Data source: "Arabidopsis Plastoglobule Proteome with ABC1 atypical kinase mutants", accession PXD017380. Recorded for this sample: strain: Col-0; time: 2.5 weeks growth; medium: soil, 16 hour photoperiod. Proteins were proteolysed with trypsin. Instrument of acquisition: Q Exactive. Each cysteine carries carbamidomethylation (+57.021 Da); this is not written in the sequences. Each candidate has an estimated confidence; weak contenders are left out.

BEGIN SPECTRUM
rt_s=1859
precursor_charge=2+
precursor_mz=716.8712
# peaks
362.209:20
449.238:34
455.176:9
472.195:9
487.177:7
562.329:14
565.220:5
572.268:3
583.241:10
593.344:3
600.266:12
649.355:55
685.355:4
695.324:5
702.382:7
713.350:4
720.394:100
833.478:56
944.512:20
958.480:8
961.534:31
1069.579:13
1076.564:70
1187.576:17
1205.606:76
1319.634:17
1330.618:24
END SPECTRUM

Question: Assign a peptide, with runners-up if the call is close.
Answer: LNEDQLASLSSQK
Probability: 0.99

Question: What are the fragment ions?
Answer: 362.209 y3 | 449.238 y4 | 649.355 y6 | 720.394 y7 | 833.478 y8 | 961.534 y9 | 1076.564 y10 | 1205.606 y11 | 600.266 b5 | 713.350 b6 | 702.382 y7-18 | 944.512 y9-17 | 455.176 b4-17 | 583.241 b5-17 | 572.268 a5 | 685.355 a6 | 487.177 int(NEDQ)

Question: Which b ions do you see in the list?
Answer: b5 and b6.